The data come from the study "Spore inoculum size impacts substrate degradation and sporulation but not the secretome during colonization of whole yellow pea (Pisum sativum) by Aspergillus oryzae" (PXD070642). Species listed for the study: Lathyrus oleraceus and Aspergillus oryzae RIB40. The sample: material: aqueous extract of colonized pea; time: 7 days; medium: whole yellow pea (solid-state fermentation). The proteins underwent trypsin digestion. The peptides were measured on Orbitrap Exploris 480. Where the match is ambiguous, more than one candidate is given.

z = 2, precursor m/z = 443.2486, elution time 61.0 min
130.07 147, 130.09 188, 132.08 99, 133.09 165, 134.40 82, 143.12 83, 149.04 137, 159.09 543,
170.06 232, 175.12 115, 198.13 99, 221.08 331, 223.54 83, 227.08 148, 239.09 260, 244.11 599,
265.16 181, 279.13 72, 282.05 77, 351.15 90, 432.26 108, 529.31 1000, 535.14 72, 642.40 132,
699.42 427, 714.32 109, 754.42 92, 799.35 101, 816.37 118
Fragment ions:
175.12  y1
432.26  y4
529.31  y5
265.16  y5++
642.40  y6
699.42  y7
244.11  b2
159.09  Imm-W
Best candidate: WGLPSLGR (99%)
Mass error: -4.7 ppm | Share of listed intensity explained: 53% | Bond coverage: 5 of 7 | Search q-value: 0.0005 | Measured neutral mass: 884.483 Da | Cleavage: one end was not made by the enzyme | Order not shown by the fragments: S5-G7